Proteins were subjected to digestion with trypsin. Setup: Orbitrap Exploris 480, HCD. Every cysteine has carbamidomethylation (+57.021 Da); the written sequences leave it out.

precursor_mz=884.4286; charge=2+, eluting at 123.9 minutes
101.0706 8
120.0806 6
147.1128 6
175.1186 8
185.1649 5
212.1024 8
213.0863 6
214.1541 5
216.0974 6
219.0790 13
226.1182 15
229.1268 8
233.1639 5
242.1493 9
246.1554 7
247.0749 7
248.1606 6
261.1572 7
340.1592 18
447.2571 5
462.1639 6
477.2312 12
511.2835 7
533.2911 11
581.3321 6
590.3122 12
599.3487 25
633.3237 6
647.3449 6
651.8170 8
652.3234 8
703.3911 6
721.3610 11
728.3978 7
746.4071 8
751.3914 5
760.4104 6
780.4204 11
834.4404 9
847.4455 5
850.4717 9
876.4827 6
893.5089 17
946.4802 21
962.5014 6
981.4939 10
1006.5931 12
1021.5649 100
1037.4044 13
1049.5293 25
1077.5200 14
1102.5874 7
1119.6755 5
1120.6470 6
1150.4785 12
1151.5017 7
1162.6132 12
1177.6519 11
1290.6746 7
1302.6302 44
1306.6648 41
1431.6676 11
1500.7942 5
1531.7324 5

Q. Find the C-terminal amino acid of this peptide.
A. Lysine, symbol K.

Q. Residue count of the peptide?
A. 16 residues in total.

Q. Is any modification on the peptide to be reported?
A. No.

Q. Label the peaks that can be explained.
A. 147.11 is y1, 261.16 is y2, 477.23 is y4, 590.31 is y5, 703.39 is y6, 850.47 is y7, 981.49 is y8, 1306.66 is y11, 247.07 is b2, 462.16 is b5, 219.08 is a2, 120.08 is imm(F)

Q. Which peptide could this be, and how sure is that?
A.
1. DMGGTPDLMFIIDTNK	90%
Probably mixed in: QLLAEGPAIILVEPQMGENIGMVAR, 3+, precursor 883.81. Ions: 175.12 is y1, 242.15 is b2, 246.16 is y2, 760.41 is y7, 780.42 is b8, 893.51 is b9, 946.48 is y9, 1006.59 is b10, 1077.52 is y10, 1119.68 is b11, 1302.63 is y12, 1431.67 is y13